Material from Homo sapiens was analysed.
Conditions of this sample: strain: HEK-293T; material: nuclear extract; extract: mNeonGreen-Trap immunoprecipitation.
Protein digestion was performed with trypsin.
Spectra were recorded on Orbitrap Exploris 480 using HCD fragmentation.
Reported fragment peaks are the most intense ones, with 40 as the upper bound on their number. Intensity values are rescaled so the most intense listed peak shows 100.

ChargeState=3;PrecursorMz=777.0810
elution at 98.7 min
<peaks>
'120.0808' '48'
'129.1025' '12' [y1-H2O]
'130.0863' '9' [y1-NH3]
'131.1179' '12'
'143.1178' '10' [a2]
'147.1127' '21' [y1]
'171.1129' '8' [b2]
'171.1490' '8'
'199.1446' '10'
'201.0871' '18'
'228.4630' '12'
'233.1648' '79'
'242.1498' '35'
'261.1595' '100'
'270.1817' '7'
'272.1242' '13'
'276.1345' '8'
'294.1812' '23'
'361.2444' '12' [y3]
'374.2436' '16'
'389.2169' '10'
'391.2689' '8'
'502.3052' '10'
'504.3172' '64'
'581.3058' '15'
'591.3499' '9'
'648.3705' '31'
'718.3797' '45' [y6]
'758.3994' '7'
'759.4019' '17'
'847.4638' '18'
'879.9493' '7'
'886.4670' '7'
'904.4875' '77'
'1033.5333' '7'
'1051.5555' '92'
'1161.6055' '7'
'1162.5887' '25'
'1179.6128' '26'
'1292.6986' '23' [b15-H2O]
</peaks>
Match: GLLCGLGAGVAEAVVVVCPMETIK - uncertain